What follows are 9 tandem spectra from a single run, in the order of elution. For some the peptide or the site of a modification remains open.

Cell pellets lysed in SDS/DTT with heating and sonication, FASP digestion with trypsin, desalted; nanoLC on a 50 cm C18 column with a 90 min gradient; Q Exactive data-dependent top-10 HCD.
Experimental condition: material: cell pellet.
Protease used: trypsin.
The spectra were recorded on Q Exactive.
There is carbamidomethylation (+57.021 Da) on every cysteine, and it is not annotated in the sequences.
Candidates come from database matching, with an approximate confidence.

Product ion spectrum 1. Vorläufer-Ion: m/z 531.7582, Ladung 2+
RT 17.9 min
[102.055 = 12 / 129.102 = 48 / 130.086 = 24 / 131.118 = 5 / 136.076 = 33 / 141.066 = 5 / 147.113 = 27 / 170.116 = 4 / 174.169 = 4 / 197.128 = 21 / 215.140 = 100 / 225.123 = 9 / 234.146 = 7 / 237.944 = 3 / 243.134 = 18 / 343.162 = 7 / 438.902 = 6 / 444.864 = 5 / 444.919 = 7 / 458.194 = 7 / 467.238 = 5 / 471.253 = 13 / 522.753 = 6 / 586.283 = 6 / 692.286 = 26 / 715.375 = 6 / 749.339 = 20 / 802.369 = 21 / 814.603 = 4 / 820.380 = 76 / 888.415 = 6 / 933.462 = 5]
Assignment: unassigned
Observed mass: 1061.502 Da

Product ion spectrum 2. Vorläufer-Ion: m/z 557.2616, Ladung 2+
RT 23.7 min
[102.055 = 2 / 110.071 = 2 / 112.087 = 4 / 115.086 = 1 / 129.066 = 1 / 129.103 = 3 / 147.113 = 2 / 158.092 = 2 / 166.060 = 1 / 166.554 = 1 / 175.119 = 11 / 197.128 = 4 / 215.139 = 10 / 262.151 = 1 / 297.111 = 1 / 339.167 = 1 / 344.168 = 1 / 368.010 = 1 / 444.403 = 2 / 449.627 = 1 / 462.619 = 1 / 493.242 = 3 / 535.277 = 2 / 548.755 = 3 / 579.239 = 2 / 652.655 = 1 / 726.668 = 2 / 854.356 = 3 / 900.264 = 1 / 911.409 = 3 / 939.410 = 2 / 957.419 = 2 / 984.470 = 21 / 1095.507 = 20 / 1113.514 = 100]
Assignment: EINAEVSSSR and a sodium ion in place of a proton (+21.982 Da), position not fixed by the fragments (40%)
Observed mass: 1112.509 Da
Assigned peaks: 1113.51 [precursor]; 984.47 [y9]; 175.12 [y1]; 215.14 [a2]; 112.09 [imm(R-NH3)]; 911.41 [a9]; 854.36 [y8-NH3]; 579.24 [b5]; 939.41 [b9]; 158.09 [y1-NH3]; 102.06 [a1]; 535.28 [y5]; 339.17 [b3-H2O]; 262.15 [y2]

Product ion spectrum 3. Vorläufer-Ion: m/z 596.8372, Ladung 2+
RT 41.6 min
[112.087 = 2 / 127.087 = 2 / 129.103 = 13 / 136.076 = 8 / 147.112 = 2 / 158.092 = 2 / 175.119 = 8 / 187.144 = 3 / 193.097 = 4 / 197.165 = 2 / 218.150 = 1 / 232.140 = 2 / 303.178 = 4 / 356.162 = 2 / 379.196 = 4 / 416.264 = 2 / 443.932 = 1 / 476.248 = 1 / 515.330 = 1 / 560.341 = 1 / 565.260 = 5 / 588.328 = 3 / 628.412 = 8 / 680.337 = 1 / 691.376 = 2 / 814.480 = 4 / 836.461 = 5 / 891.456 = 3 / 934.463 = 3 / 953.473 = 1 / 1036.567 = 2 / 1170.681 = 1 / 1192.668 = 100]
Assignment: KLDADLVIAGR plus a sodium ion in place of a proton (+21.982 Da), site not determined (90%)
Observed mass: 1191.660 Da
Assigned peaks: 1192.67 [precursor]; 628.41 [y6]; 175.12 [y1]; 565.26 [b5]; 379.20 [b3]; 303.18 [y3]; 814.48 [y8]; 588.33 [precursor-NH3²⁺]; 934.46 [y9-NH3]; 416.26 [y4]; 112.09 [imm(R-NH3)]; 232.14 [y2]; 158.09 [y1-NH3]; 476.25 [y9²⁺]; 515.33 [y5]

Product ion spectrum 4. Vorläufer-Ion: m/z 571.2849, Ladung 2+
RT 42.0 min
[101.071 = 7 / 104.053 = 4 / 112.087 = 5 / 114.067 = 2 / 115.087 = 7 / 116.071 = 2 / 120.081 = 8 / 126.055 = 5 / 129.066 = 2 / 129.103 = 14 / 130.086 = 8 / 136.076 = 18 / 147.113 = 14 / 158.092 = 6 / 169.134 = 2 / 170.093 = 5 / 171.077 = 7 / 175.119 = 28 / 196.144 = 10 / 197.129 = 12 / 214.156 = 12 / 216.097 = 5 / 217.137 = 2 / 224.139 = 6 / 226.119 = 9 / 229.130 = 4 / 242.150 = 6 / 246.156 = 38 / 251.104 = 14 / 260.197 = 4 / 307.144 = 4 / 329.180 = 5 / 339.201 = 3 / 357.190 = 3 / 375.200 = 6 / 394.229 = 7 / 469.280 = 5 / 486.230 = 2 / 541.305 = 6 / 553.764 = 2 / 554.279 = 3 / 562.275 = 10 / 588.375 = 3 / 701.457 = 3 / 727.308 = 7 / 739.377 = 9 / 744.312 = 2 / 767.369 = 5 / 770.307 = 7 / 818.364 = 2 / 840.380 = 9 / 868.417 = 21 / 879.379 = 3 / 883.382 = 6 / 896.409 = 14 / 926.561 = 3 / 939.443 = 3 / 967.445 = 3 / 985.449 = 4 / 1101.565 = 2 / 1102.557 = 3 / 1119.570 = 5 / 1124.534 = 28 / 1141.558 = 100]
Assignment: QLIFNEEAR with a sodium ion in place of a proton (+21.982 Da); the site is not settled (65%); else QLLFNEEAR + a sodium ion in place of a proton (+21.982 Da) (site open) (25%)
Mass alone cannot separate the I and L versions.
Observed mass: 1140.555 Da
Assigned peaks (best match): 1141.56 [precursor]; 246.16 [y2]; 175.12 [y1]; 868.42 [a7]; 896.41 [b7]; 214.16 [a2]; 562.28 [precursor-H2O²⁺]; 739.38 [a6]; 120.08 [imm(F)]; 770.31 [y6-NH3]; 101.07 [a1]; 158.09 [y1-NH3]; 375.20 [y3]; 242.15 [b2]; 224.14 [b2-H2O]; 883.38 [y7-NH3]; 767.37 [b6]; 112.09 [imm(R-NH3)]; 229.13 [y2-NH3]; 357.19 [y3-H2O]; 967.45 [b8]; 879.38 [b7-NH3]

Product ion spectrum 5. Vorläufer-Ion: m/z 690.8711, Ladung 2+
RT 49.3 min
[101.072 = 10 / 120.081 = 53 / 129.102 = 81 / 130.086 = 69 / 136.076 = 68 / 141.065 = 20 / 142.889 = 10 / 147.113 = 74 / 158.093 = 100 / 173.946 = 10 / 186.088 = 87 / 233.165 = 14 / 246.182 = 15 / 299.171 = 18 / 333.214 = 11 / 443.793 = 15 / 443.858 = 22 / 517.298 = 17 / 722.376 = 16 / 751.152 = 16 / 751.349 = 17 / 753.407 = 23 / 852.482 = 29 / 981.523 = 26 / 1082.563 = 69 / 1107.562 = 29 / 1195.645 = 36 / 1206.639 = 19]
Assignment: no peptide assigned
Observed mass: 1379.728 Da

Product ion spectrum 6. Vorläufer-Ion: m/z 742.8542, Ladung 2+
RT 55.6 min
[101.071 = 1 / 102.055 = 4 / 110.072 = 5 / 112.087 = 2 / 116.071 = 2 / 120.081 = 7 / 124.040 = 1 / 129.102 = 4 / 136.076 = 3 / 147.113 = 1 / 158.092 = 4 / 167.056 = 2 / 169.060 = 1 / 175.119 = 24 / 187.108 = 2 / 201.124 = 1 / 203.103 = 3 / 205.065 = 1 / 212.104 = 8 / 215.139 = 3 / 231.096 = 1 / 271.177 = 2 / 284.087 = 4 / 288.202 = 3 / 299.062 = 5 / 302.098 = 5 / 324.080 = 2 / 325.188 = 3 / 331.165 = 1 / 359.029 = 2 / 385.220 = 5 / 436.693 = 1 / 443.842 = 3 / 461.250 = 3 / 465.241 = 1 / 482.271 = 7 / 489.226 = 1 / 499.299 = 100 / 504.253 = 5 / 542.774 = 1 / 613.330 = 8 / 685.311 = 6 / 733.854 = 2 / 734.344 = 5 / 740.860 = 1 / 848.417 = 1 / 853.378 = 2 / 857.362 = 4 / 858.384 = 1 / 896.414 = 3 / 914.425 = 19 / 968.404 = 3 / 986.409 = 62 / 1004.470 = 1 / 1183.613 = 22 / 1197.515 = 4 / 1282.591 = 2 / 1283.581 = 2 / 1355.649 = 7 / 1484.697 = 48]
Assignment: EGDVTISFDPNIR plus a sodium ion in place of a proton (+21.982 Da), site not determined (90%)
Observed mass: 1483.694 Da
Assigned peaks: 499.30 [y4]; 986.41 [b9]; 1484.70 [precursor]; 175.12 [y1]; 1183.61 [y10]; 212.10 [int. PN]; 482.27 [y4-NH3]; 120.08 [imm(F)]; 1355.65 [y12]; 734.34 [precursor-NH3²⁺]; 385.22 [y3-NH3]; 302.10 [b3]; 158.09 [y1-NH3]; 1197.52 [b11]; 284.09 [b3-H2O]; 102.06 [a1]; 325.19 [int. PNI]; 288.20 [y2]; 968.40 [b9-H2O]; 215.14 [int. TI]; 112.09 [imm(R-NH3)]; 853.38 [y7-NH3]; 271.18 [y2-NH3]; 733.85 [precursor-H2O²⁺]; 201.12 [int. VT]; 169.06 [b2-H2O]; 542.77 [y9²⁺]

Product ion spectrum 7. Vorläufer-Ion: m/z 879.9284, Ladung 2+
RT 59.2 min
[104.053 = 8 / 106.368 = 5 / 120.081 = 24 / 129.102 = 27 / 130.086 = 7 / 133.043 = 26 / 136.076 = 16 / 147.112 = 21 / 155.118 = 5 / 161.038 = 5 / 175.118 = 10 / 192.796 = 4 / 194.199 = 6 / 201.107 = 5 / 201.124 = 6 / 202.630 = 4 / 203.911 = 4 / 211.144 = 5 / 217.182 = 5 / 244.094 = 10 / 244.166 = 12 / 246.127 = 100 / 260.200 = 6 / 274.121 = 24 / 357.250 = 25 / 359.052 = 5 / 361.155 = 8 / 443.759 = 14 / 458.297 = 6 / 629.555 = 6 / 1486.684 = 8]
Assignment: CLSSSMSVGDLYTPLK via the M+1 peak (90%)
Bond coverage: 6 of 15 | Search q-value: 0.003 | Observed mass: 1757.842 Da (M+1 peak) | Residues whose order the peaks leave open: C1-L2, S4-Y12
Assigned peaks: 246.13 [a2]; 129.10 [y1-H2O]; 133.04 [a1]; 357.25 [y3]; 274.12 [b2]; 147.11 [y1]; 136.08 [imm(Y)]; 361.16 [b3]; 104.05 [imm(M)]; 130.09 [y1-NH3]; 201.12 [int. LS]; 458.30 [y4]; 260.20 [y2]; 211.14 [int. PL]

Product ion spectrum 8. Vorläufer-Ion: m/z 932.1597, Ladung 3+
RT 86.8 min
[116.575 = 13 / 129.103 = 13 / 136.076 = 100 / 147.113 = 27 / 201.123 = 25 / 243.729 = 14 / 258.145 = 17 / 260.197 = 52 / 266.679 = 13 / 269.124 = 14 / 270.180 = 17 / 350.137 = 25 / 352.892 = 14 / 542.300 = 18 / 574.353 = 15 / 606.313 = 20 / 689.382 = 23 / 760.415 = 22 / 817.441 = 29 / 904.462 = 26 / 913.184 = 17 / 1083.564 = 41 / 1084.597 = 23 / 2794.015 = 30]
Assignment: IGVVDFLAQGTIYADVVESGAN(deam)GSAVIK (90%)
Precursor mass error: +4.9 ppm | Bond coverage: 8 of 27 | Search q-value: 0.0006 | Observed mass: 2793.457 Da | Residues whose order the peaks leave open: I1-V3, V4-E18, G23-V26
Assigned peaks: 136.08 [imm(Y)]; 260.20 [y2]; 1083.56 [b11-H2O]; 817.44 [y9]; 147.11 [y1]; 904.46 [y10]; 689.38 [y7]; 760.42 [y8]; 258.15 [int. SAV]; 270.18 [b3]; 574.35 [y6]; 129.10 [y1-H2O]

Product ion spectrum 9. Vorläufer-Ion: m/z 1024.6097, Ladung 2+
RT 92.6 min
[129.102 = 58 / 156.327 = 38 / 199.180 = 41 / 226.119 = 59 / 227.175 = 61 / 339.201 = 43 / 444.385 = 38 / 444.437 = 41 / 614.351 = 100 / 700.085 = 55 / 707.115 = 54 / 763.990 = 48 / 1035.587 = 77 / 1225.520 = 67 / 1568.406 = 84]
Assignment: LLVDIPQIIESVIPLEQK via the M+1 peak (60%)
Observed mass: 2047.205 Da (M+1 peak)
Assigned peaks: 614.35 [y5]; 227.18 [b2]; 129.10 [y1-H2O]; 339.20 [int. IPQ]; 199.18 [a2]